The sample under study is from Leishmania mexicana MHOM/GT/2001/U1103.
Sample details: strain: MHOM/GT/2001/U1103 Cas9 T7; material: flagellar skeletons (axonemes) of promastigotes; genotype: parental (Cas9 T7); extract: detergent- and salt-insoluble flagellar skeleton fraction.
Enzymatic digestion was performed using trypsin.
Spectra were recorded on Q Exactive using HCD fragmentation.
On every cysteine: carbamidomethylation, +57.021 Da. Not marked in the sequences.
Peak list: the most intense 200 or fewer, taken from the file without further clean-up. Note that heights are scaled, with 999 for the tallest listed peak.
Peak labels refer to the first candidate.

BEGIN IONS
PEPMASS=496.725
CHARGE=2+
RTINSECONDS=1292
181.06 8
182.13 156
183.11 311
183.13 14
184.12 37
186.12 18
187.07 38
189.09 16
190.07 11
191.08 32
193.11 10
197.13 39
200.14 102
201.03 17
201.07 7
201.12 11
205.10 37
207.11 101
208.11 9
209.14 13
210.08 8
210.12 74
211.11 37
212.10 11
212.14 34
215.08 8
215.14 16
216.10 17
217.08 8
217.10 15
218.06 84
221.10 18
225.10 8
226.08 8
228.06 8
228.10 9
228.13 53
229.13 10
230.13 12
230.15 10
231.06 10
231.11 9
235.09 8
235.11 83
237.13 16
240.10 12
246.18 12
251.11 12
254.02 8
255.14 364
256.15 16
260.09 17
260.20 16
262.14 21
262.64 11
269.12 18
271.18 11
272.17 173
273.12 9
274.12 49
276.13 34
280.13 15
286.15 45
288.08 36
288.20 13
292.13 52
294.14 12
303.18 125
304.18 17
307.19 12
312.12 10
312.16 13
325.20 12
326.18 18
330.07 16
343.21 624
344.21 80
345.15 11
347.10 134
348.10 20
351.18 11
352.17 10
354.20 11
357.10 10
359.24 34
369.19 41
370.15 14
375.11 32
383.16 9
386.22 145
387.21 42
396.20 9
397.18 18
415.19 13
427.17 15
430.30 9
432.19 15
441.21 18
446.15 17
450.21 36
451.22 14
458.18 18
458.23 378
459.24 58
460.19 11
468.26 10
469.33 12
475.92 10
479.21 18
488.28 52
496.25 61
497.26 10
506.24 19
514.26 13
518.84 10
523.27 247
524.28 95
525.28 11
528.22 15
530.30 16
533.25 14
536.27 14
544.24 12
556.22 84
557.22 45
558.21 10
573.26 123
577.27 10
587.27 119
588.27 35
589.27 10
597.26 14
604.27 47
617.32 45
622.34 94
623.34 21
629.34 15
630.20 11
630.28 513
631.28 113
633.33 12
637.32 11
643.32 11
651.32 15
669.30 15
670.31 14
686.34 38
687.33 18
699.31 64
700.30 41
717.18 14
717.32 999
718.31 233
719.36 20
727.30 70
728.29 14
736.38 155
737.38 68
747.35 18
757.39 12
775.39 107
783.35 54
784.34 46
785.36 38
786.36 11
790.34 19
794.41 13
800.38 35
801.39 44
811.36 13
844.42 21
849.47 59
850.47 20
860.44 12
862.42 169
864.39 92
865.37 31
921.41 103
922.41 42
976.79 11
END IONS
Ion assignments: y2 +PR = 272.17; y3 +A = 343.21; y4 +D = 458.23; y5 +D = 573.26; y6 +G = 630.28; y7 +S = 717.32; y8 +F = 864.39; y9 +G = 921.41; b3 +AGF = 276.13; y2-NH3 = 255.14; y3-H2O = 325.20; y3-NH3 = 326.18; y4-NH3 = 441.21; y7-H2O = 699.31; b4-H2O = 345.15; int. DA = 187.07; int. GF = 205.10; int. FS-CO = 207.11; int. FS-H2O = 217.10; int. DD = 231.06; int. FS = 235.11; int. SGD = 260.09; int. GFS-H2O = 274.12; int. GDD = 288.08; int. GFS = 292.13; int. SGDD = 375.11; y2-NH3 M+1 = 256.15; y3 M+1 = 344.21; y4 M+1 = 459.24; y6 M+1 = 631.28; y7 M+1 = 718.31; y9 M+1 = 922.41
Peptide call: AGFSGDDAPR
How sure: 99%
Not ruled out: nothing close
Mods: none
Molecular formula: C41H61N13O16
Calculated monoisotopic mass: 991.4359 Da
Backbone bonds with an ion: 8 of 9
Protein's organism: Leishmania mexicana
Neutral mass: 991.435 Da
Residues whose order the peaks leave open: P9-R10
Likely co-fragmented peptide: MSGTEEALR (2+), giving y2 = 288.20; y3 = 359.24; y4 = 488.28; y5 = 617.32; y7 = 775.39; y8 = 862.42